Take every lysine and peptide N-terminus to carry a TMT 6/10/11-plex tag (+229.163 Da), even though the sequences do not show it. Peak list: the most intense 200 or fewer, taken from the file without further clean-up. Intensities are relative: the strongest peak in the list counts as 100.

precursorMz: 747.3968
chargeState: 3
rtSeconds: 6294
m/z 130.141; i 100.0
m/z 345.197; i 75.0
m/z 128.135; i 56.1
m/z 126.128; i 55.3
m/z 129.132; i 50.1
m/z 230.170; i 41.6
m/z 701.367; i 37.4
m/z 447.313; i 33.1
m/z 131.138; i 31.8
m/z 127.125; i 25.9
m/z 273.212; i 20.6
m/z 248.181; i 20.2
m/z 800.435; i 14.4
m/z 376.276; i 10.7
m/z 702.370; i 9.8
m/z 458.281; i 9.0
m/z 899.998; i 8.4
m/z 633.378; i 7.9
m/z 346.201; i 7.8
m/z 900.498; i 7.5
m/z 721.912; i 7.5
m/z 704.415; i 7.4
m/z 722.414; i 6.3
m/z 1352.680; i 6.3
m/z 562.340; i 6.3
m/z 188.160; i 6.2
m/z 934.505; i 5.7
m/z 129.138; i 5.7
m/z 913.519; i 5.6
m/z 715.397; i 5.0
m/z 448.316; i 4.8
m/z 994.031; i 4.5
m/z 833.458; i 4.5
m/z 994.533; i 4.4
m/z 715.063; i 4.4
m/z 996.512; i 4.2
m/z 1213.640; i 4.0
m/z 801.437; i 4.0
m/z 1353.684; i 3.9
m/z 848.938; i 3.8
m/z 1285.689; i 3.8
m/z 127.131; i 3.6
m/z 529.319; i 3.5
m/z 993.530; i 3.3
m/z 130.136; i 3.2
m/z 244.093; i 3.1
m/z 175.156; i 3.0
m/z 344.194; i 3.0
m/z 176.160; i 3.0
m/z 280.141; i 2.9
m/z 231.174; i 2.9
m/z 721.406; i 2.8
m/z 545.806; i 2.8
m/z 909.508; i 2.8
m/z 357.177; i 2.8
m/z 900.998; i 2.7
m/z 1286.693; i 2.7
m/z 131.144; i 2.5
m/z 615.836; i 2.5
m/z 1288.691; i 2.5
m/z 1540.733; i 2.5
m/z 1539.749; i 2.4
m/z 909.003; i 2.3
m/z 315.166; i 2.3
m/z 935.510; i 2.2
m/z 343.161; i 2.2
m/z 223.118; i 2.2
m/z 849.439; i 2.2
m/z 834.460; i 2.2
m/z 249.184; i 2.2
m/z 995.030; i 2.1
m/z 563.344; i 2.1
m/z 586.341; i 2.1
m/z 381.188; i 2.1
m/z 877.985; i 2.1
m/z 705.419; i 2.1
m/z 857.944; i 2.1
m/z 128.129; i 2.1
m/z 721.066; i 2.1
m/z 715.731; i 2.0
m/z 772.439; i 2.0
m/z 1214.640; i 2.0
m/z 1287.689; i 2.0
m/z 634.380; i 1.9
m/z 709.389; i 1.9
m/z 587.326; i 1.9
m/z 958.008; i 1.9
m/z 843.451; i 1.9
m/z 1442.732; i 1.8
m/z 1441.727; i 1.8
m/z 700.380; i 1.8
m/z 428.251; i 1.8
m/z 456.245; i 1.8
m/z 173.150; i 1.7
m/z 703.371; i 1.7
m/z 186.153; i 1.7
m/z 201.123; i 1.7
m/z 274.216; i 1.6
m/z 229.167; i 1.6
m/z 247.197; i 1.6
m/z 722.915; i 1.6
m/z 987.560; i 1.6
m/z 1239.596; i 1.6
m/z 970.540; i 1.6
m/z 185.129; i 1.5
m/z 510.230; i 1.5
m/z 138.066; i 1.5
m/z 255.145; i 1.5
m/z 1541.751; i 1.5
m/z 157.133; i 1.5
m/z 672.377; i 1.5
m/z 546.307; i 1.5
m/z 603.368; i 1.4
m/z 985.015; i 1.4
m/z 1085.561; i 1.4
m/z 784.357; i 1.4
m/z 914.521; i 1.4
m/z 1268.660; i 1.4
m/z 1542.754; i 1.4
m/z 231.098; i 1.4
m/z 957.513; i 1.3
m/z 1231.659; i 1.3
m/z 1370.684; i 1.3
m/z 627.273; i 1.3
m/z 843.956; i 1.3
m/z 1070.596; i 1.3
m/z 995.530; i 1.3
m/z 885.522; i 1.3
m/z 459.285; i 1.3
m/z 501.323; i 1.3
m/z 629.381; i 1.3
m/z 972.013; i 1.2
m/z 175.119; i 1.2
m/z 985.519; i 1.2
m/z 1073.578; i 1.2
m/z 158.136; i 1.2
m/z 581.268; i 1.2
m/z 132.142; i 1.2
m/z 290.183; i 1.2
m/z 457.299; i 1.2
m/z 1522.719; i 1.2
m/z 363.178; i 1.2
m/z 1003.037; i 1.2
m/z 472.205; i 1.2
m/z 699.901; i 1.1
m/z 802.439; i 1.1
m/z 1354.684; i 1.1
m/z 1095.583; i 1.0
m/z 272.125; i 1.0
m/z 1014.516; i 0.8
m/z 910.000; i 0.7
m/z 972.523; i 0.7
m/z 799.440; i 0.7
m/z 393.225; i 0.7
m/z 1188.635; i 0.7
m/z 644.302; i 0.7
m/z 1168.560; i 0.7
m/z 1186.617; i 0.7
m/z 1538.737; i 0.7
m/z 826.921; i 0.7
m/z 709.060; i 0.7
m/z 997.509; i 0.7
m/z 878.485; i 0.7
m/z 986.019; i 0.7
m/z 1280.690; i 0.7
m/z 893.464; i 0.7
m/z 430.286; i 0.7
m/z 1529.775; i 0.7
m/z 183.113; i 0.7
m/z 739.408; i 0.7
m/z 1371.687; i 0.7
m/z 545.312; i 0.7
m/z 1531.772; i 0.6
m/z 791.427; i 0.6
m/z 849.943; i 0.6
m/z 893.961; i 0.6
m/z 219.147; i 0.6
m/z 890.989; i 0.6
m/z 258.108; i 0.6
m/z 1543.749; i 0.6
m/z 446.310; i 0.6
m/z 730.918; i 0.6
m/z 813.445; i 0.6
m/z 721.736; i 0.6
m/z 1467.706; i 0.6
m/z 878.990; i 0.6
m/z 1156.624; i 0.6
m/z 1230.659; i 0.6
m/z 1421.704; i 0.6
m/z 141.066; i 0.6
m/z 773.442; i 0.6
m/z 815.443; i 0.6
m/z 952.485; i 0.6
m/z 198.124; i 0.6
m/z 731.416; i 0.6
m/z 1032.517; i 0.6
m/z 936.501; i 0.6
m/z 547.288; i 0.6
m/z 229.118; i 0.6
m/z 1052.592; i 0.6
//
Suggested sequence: NLAGDVIGT(ph)RTEAADAK, 0.95
Mods: phosphorylation on T9
Chemical formula: C86[13C]8H161N24[15N]2O34P
Monoisotopic mass: 2239.1615 Da
Precursor mass error: +3.1 ppm
Intensity explained: 56%
Stretches of unproven order: N1-L2, A3-D5, I7-T9
Identified fragments: 126.13 = reporter ion, 127.13 = reporter ion, 127.13 = reporter ion, 128.13 = reporter ion, 128.14 = reporter ion, 129.13 = reporter ion, 129.14 = reporter ion, 130.14 = reporter ion, 130.14 = reporter ion, 131.14 = reporter ion, 131.14 = reporter ion, 132.14 = reporter ion iso1, 230.17 = whole tag, 231.17 = whole tag iso1, 244.09 = internal AGD, 258.11 = internal AAD, 272.13 = internal GDV, 343.16 = internal AGDV, 344.19 = y5-NH3(2+), 357.18 = internal LAGD, 376.28 = y1, 430.29 = y2-NH3, 447.31 = y2, 448.32 = y2 iso1, 457.30 = b2, 545.31 = y3-NH3, 545.81 = y8(2+), 546.31 = y8(2+) iso1, 562.34 = y3, 563.34 = y3 iso1, 587.33 = y9-H3PO4(2+), 615.84 = y10-H3PO4(2+), 633.38 = y4, 634.38 = y4 iso1, 672.38 = y11-H3PO4(2+), 700.38 = b5, 704.42 = y5, 705.42 = y5 iso1, 721.91 = y12-H3PO4(2+), 722.41 = y12-H3PO4(2+) iso1, 722.92 = y12-H3PO4(2+) iso2, 815.44 = y6-H2O, 833.46 = y6, 834.46 = y6 iso1, 843.45 = y15-H3PO4(2+), 843.96 = y15-H3PO4(2+) iso1, 900.00 = y16-H3PO4(2+), 900.50 = y16-H3PO4(2+) iso1, 901.00 = y16-H3PO4(2+) iso2, 934.51 = y7, 935.51 = y7 iso1, 1052.59 = b9-H3PO4, 1073.58 = y8-NH3, 1230.66 = y10-H3PO4, 1441.73 = y11, 1442.73 = y11 iso1

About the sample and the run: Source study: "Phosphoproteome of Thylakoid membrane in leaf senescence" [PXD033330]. The sample was sourced from Arabidopsis thaliana. Experimental condition: material: leaf thylakoid membrane; extract: phosphopeptides (Fe3+-NTA IMAC enrichment); fraction: 03. The digestion used trypsin. Measured on Q Exactive.